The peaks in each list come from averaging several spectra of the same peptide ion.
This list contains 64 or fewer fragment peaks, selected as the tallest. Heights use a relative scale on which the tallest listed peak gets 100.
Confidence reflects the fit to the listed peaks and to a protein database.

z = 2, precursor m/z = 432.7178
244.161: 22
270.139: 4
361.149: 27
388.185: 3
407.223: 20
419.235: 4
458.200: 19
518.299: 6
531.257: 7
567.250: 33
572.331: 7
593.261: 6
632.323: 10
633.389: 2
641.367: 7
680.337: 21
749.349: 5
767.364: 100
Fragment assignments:
ion	m/z
y6	767.36
y4	567.25
internal SIC(+57.02)	361.15
y2	244.16
y5	680.34
y3	407.22
b4	458.20
y6-H2O	749.35
Top candidate: PSIC(+57.02)YPK, 0.99
Modifications: carbamidomethylation on C4
Molecular formula: C39H61N9O11S
Matched intensity: 81%
Cleavages seen: 5 of 6
Order not fixed by the main ion series: P6-K7

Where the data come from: The material is from Zea mays. The method of fragmentation was CID.